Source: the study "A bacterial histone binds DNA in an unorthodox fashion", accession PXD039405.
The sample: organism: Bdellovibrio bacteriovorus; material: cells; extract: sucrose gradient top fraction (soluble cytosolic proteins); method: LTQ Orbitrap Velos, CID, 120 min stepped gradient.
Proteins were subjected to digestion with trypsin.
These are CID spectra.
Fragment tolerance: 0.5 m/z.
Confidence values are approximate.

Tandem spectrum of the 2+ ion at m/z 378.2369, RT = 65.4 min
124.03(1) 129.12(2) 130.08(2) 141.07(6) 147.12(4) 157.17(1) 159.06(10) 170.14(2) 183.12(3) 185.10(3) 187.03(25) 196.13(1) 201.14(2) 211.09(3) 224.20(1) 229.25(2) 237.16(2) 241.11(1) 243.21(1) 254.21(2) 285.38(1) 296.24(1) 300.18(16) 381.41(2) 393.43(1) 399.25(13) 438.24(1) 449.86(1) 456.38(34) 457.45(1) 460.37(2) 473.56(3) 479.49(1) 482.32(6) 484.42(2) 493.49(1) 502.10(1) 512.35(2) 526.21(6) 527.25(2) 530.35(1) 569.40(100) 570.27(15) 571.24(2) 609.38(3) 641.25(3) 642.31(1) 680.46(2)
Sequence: GELVPLK
Conf.: fairly confident
Modifications: none
Molecular formula: C35H62N8O10
Calculated mass: 754.4589 Da
Share of listed intensity explained: 74%
Bonds covered: 4 of 6
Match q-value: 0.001
Taxon: Bdellovibrio bacteriovorus
Residues whose order the peaks leave open: G1-E2, P5-L6
Peak assignments:
* 129.12 = y1-H2O
* 147.12 = y1
* 159.06 = a2
* 187.03 = b2
* 300.18 = b3
* 399.25 = b4
* 456.38 = y4
* 457.45 = y4 isotope
* 569.40 = y5
* 570.27 = y5 isotope
* 609.38 = b6